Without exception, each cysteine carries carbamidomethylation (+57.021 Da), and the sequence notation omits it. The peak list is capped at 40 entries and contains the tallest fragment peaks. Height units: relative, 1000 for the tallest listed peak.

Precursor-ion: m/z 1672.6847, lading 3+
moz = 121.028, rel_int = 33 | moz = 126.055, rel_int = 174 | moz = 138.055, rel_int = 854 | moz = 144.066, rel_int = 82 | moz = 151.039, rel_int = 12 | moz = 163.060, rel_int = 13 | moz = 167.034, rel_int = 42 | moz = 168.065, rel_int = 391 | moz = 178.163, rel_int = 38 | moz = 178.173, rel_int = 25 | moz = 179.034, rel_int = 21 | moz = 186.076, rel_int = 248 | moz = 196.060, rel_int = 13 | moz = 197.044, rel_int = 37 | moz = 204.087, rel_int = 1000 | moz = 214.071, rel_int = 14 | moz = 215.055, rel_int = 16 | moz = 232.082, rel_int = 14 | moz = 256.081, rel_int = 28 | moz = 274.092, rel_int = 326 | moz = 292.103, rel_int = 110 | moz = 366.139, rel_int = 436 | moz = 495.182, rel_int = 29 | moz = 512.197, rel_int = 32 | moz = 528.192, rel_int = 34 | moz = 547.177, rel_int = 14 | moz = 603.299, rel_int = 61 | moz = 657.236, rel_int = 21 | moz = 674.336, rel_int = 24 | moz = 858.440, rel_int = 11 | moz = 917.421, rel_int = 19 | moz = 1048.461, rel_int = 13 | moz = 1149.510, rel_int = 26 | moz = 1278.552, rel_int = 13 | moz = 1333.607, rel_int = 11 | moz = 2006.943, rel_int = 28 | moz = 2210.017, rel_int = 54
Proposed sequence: AVISMLN[Glycan:HexNAc5Hex6Fuc1NeuAc3]ETMNEAPEETK with an M+2 precursor (highly likely)
Chemical formula: C198H325N29O115S2; Calculated monoisotopic mass: 5012.9916 Da; Cleavages seen: 6 of 17; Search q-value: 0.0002; Measured neutral mass: 5015.032 Da (M+2 peak)
Peak labels:
moz = 121.028, rel_int = 33, label = ? | moz = 126.055, rel_int = 174, label = ? | moz = 138.055, rel_int = 854, label = HexNAc fragment | moz = 144.066, rel_int = 82, label = HexNAc fragment | moz = 151.039, rel_int = 12, label = ? | moz = 163.060, rel_int = 13, label = ? | moz = 167.034, rel_int = 42, label = ? | moz = 168.065, rel_int = 391, label = HexNAc-2H2O | moz = 178.163, rel_int = 38, label = ? | moz = 178.173, rel_int = 25, label = ? | moz = 179.034, rel_int = 21, label = ? | moz = 186.076, rel_int = 248, label = HexNAc-H2O | moz = 196.060, rel_int = 13, label = ? | moz = 197.044, rel_int = 37, label = ? | moz = 204.087, rel_int = 1000, label = HexNAc | moz = 214.071, rel_int = 14, label = ? | moz = 215.055, rel_int = 16, label = ? | moz = 232.082, rel_int = 14, label = ? | moz = 256.081, rel_int = 28, label = ? | moz = 274.092, rel_int = 326, label = NeuAc-H2O | moz = 292.103, rel_int = 110, label = NeuAc | moz = 366.139, rel_int = 436, label = HexHexNAc | moz = 495.182, rel_int = 29, label = ? | moz = 512.197, rel_int = 32, label = HexHexNAcFuc | moz = 528.192, rel_int = 34, label = Hex2HexNAc | moz = 547.177, rel_int = 14, label = ? | moz = 603.299, rel_int = 61, label = y5+ | moz = 657.236, rel_int = 21, label = HexHexNAcNeuAc | moz = 674.336, rel_int = 24, label = y6+ | moz = 858.440, rel_int = 11, label = b8+ | moz = 917.421, rel_int = 19, label = y8+ | moz = 1048.461, rel_int = 13, label = y9+ | moz = 1149.510, rel_int = 26, label = y10+ | moz = 1278.552, rel_int = 13, label = y11+ | moz = 1333.607, rel_int = 11, label = b12+ | moz = 2006.943, rel_int = 28, label = Y0+ | moz = 2210.017, rel_int = 54, label = Y1+

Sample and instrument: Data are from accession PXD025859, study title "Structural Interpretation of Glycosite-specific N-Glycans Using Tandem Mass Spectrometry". Sample details: organism: Mus musculus; material: brain; treatment: untreated; extract: C18 desalting, MAX then HILIC glycopeptide enrichment. Proteolysis was carried out with trypsin. Note that the data were acquired on Orbitrap Fusion Lumos with HCD fragmentation.